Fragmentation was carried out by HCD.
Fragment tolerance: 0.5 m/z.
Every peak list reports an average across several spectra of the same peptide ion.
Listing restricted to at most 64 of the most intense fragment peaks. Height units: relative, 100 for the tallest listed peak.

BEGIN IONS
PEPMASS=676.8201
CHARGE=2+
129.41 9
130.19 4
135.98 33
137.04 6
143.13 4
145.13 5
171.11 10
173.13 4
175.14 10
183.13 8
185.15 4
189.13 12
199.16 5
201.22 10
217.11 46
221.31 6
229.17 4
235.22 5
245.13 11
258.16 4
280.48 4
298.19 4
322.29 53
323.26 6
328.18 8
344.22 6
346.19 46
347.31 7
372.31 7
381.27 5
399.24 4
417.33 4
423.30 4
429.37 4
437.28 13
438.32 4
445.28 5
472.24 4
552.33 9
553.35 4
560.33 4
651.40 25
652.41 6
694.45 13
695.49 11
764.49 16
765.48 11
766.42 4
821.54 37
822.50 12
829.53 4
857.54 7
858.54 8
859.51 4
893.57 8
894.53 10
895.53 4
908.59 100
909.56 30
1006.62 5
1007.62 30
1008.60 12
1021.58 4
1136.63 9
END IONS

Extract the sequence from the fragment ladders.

A precursor at m/z 676.8201 with charge 2+ means a neutral mass of 1351.626 Da.

The y series is read from the C-terminus and starts from water plus a proton (19.018):
y1 175.14: +156.12 = R
y2 322.29: +147.15 = F
y3 437.28: +114.99 = D
y4 552.33: +115.05 = D
y5 651.40: +99.07 = V
y6 764.49: +113.09 = L/I
y7 821.54: +57.05 = G
y8 908.59: +87.05 = S
y9 1007.62: +99.03 = V
y10 1136.63: +129.01 = E
Last y ion to MH+: 216.00 = a gap, perhaps C + L/I, or D + T, or E + S

We read the b series from the N-terminus, starting from a proton (1.007):
b2 217.11: +216.10 = a gap, perhaps C + L/I, or D + T, or E + S
b3 346.19: +129.08 = E
b4 445.28: +99.09 = V

That gives <216.10>EVSGLVDDFR; these steps do not settle the rest. Leu and Ile weigh the same, so both are written L.

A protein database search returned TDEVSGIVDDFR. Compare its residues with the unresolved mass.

The gap of 216.10 is TD, calculated 216.075.
Peptide mass: 1351.626 Da (calculated).

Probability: 0.99
Identified fragments:
mz,ion
175.14,y1+
189.13,a2+
199.16,b2-H2O+
217.11,b2+
322.29,y2+
328.18,b3-H2O+
346.19,b3+
417.33,a4+
437.28,y3+
438.32,y3+ iso1
445.28,b4+
552.33,y4+
553.35,y4+ iso1
651.40,y5+
652.41,y5+ iso1
764.49,y6+
821.54,y7+
822.50,y7+ iso1
908.59,y8+
909.56,y8+ iso1
1007.62,y9+
1008.60,y9+ iso1
1136.63,y10+